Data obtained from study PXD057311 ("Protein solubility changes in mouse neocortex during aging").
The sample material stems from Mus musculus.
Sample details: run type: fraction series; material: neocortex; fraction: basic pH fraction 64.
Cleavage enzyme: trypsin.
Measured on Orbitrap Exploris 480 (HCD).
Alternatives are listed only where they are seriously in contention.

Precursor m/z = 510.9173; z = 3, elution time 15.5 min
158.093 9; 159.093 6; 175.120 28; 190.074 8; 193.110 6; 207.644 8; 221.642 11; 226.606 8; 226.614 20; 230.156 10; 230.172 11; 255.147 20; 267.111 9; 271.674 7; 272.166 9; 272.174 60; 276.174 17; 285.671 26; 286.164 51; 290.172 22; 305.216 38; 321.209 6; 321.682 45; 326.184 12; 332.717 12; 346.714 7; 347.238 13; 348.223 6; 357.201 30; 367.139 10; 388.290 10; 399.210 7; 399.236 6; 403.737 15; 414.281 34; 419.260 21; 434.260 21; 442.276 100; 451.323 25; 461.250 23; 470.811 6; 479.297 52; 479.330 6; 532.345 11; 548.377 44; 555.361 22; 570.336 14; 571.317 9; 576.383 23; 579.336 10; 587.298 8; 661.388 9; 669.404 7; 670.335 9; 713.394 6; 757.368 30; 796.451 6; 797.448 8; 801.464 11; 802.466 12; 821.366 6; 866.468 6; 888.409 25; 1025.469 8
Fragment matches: 175.120 -> y1 +R, 272.174 -> y2 +P, 587.298 -> y4 +WE, 821.366 -> y6 +SM(ox), 442.276 -> b1 +(tmtpro)-H, 221.642 -> b1 2+, 579.336 -> b2 +H, 290.172 -> b2 2+, 399.210 -> b4 2+ +MS, 158.093 -> y1-NH3, 255.147 -> y2-NH3, 670.335 -> y5-CH4SO, 757.368 -> y6-CH4SO, 888.409 -> y7-CH4SO, 1025.469 -> y8-CH4SO, 414.281 -> a1, 159.093 -> imm. W, 305.216 -> intact tag
Top hit: (tmtpro)-HHMSM(ox)WEPR
Est. probability: 0.99
PTMs: a TMTpro tag on the N-terminus and oxidation on M5
Theoretical neutral mass: 1529.7192 Da
Error: +7.1 ppm
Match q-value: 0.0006
Taxon: Mus musculus
Order taken from the database: W6-E7